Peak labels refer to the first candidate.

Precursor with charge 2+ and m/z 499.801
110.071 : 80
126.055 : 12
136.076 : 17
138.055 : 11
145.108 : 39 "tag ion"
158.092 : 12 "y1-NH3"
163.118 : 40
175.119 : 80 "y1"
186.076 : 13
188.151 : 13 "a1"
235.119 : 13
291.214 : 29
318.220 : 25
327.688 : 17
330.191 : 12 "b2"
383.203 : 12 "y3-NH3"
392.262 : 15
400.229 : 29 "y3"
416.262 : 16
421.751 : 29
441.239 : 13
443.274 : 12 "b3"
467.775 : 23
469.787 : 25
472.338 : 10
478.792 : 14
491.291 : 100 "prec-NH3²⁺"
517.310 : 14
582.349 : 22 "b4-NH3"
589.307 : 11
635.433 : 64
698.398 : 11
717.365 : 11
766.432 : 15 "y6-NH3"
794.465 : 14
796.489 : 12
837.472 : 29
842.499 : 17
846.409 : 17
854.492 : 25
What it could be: {"(+144.10)-ANLRPQR": "95%"}
Chemical formula: C39[13C]3H75N16[15N]O11
Calculated mass: 997.5903 Da
Share of listed intensity explained: 36%
Cleavages seen: 4 of 6
Protein match: Large ribosomal subunit protein mL37 (Mrpl37, Q921S7)
Location: 297-303
Precursor neutral mass: 997.587 Da
Stretches of unproven order: A1-N2, P5-Q6

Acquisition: Taxon: Mus musculus. Digestion protease: trypsin. The experiment used Q Exactive as its mass spectrometer.